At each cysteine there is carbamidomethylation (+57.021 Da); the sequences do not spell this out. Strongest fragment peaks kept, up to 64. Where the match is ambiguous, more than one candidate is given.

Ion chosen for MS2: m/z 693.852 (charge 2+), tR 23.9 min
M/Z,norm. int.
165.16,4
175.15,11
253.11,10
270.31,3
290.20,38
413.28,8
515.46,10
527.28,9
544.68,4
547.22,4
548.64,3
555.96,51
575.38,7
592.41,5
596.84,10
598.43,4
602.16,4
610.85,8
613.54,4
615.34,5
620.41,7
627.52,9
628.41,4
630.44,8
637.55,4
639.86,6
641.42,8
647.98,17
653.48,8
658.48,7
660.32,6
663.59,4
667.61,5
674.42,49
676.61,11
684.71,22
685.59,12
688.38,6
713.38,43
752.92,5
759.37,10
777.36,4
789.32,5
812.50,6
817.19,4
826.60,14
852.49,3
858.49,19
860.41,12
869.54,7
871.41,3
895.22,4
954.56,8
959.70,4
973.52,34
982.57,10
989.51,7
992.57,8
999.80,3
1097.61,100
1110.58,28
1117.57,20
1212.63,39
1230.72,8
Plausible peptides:
- LRQEADVGIDDR | 0.99
Modified residues: none; Calculated mass: 1385.6899 Da; Explained intensity: 52%; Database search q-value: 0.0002; Precursor neutral mass: 1385.689 Da; Order taken from the database: none
Assigned peaks: y1 175.15; b2-NH3 253.11; b2 270.31; y2 290.20; b4 527.28; y5 575.38; b5 598.43; y11 2+ 637.55; y6 674.42; precursor-H2O 2+ 684.71; b6 713.38; y7 789.32; b7 812.50; b8-NH3 852.49; y8 860.41; b8 869.54; a9 954.56; b9 982.57; y9 989.51; b10 1097.61; y10 1117.57; b11 1212.63

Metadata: The study cultivates the Antarctic nanohaloarchaeon Candidatus Nanohaloarchaeum antarcticus and shows it depends on the haloarchaeal host Halorubrum lacusprofundi. Proteomics of an enrichment co-culture rich in the nanohaloarchaeon assessed its metabolic pathways and the very large SPEARE protein. Protein from one culture was separated by gel electrophoresis into molecular-weight slices, and each slice was analysed. Recorded for this sample: run type: fraction series; organism: Candidatus Nanohaloarchaeum antarcticus with Halorubrum lacusprofundi (enrichment co-culture); material: cells (whole cell protein extract); extract: SDS-PAGE gel slice, in-gel trypsin digest; fraction: gel slice 95-175 kDa. The protein sample was treated with trypsin for digestion. Data were collected on Orbitrap Fusion Lumos. Low-resolution MS/MS; allow 0.5 m/z on fragment masses.